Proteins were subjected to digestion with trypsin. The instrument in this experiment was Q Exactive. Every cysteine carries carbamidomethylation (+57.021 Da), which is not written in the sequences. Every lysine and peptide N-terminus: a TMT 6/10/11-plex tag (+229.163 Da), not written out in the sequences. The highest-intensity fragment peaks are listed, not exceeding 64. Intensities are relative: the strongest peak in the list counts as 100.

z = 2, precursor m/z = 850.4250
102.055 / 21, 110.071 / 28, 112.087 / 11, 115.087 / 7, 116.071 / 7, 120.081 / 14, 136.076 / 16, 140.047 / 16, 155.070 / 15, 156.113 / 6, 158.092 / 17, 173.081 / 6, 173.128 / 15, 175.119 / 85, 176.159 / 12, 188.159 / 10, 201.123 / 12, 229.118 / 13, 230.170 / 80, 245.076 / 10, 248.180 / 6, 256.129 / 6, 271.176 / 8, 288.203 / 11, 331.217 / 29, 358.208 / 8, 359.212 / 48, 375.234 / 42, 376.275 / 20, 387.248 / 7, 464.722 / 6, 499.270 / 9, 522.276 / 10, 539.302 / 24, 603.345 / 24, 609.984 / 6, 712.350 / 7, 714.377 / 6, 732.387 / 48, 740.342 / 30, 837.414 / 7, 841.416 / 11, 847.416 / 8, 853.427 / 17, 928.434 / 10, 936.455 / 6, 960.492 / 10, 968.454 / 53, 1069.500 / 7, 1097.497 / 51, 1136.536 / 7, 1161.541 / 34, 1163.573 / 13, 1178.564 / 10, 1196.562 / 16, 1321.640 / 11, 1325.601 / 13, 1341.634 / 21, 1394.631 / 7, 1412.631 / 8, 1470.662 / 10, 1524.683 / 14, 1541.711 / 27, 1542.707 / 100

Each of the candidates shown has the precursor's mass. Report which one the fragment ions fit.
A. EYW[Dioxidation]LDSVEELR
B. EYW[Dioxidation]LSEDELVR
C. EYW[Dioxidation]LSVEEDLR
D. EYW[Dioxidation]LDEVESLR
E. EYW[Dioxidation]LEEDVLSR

Select D (EYW[Dioxidation]LDEVESLR). Matched b and y ions per candidate: 13 for A, 10 for B, 11 for C, 18 for D and 11 for E.

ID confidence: probable, 90%
Labelled peaks:
| m/z | ion |
|---|---|
| 175.119 | y1+ |
| 230.170 | cleaved tag |
| 968.454 | b5+ |
| 1097.497 | b6+ |
| 732.387 | y6+ |
| 359.212 | b1+ |
| 375.234 | y3+ |
| 1161.541 | y9-NH3+ |
| 740.342 | b3+ |
| 331.217 | a1+ |
| 603.345 | y5+ |
| 102.055 | imm(E) |
| 1341.634 | y10+ |
| 853.427 | b4+ |
| 158.092 | y1-NH3+ |
| 136.076 | imm(Y) |
| 1196.562 | b7+ |
| 173.128 | int(SL-CO) |
| 1325.601 | b8+ |
| 229.118 | int(LD) |
| 201.123 | int(SL) |
| 288.203 | y2+ |
| 112.087 | imm(R-NH3) |
| 841.416 | parent-H2O++ |
| 1178.564 | y9+ |
| 960.492 | y8+ |
| 245.076 | int(DE) |
| 522.276 | b2+ |
| 271.176 | y2-NH3+ |
| 358.208 | y3-NH3+ |
| 1412.631 | b9+ |
| 847.416 | y7+ |
| 712.350 | a3+ |
| 1394.631 | b9-H2O+ |
| 1069.500 | a6+ |
| 714.377 | y6-H2O+ |